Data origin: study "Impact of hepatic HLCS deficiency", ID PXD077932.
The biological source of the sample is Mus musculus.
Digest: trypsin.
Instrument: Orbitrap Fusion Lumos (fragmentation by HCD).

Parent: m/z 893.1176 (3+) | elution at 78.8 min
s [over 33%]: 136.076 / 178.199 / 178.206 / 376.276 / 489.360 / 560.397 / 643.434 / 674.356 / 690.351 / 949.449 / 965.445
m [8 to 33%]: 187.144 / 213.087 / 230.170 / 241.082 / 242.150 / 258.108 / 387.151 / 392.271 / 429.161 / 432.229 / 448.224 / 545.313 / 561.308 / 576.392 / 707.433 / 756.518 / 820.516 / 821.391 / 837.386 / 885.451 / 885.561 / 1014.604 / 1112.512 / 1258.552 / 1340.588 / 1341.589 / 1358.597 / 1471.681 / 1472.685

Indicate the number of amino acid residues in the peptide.
The peptide has 18 residues.

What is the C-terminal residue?
Lysine, i.e. K.

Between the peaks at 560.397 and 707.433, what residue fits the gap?
Here the gap is 147.036, a match for methionine (M) with oxidation with its residue mass of 147.035.

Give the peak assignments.
y1 376.276
y2 489.360
y3 560.397
y4 707.433
y5 820.516
b2 432.229
b3 545.313
b4 674.356
b5 837.386
b6 965.445
b9 1358.597
b10 1471.681
y4-CH4SO 643.434
y5-CH4SO 756.518
y6-CH4SO 885.561
y7-CH4SO 1014.604
b9-H2O 1340.588
int. LQ 242.150
int. QE 258.108
int. QEE 387.151
imm(Y) 136.076
cleaved tag 230.170
b9-H2O 13C 1341.589
b10 13C 1472.685

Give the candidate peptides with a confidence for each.
[TMT6plex]-SDLEM[Dioxidation]QYETLQEELM[Oxidation]ALK[TMT6plex]
Estimated confidence: fairly confident, 90%

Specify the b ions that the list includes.
b2, b3, b4, b5, b6, b9 and b10.

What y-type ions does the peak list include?
y1, y2, y3, y4 and y5.

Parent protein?
Keratin, type I cytoskeletal 9 (KRT9, P35527, Homo sapiens), residues 272 to 289.

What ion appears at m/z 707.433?
m/z 707.433 is identified as y4, representing the last 4 residues (MALK), charge 1+.